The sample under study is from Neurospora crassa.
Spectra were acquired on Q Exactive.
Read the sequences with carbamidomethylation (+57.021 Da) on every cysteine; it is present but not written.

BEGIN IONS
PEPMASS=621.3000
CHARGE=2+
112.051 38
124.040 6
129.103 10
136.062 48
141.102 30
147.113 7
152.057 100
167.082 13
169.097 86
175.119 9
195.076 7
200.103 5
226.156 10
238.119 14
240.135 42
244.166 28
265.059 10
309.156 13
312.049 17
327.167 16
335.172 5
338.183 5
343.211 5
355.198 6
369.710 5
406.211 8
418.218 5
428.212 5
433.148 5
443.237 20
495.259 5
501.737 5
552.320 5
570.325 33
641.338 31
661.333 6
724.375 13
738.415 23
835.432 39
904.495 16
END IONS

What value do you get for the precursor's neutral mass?
Computed: 1240.585 Da. Method: (m/z − 1.00728) × 2.

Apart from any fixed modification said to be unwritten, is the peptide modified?
Yes, the peptide has phosphorylation on S5.

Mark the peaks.
y1 = 147.113; y2 = 244.166; y5 = 570.325; y7 = 738.415; y7^2 = 369.710; y9^2 = 501.737; b2 = 169.097; b3 = 240.135; y1-H2O = 129.103; y2-H2O = 226.156; y3-NH3 = 355.198; y5-H2O = 552.320; y9-H3PO4 = 904.495; b5-H3PO4 = 406.211; a2 = 141.102; internal PS[+79.9663] = 265.059; internal PTQ-H2O = 309.156; internal PTQ = 327.167; internal APS[+79.9663]P = 433.148; internal PAPTQ = 495.259

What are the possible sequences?
PAAPS[+79.9663]PAPTQPK, 0.99